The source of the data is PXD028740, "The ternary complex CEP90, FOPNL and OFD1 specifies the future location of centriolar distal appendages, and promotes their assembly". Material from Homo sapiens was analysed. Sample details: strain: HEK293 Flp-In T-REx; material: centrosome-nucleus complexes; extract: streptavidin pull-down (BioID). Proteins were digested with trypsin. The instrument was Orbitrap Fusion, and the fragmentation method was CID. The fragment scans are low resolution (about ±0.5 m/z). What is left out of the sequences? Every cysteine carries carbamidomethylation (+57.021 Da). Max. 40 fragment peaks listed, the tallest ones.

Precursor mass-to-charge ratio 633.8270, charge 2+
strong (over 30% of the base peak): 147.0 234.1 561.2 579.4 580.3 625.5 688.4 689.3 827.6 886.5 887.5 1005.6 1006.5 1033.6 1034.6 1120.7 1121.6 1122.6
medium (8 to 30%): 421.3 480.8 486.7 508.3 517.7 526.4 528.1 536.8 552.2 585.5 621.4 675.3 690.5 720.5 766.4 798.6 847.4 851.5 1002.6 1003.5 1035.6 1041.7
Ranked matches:
1. YTRPGLPTFSQ: very strong, 99%
Molecular formula: C58H87N15O17 | Precursor error: -0.8 ppm | Matched intensity: 41% | Bonds covered: 6 of 10 | Source protein: Zinc finger protein 512 (ZNF512, Q96ME7) | Protein positions: 380-390 | Peptide ends: one end was not made by the enzyme | Stretches of unproven order: Y1-T2, P4-L6, P7-T8
Annotation:
mz,ion
147.0,y1
234.1,y2
421.3,b3
579.4,y5
580.3,y5 iso1
675.3,y6-NH3
688.4,b6
886.5,b8
887.5,b8 iso1
1002.6,y9
1033.6,b9
1120.7,b10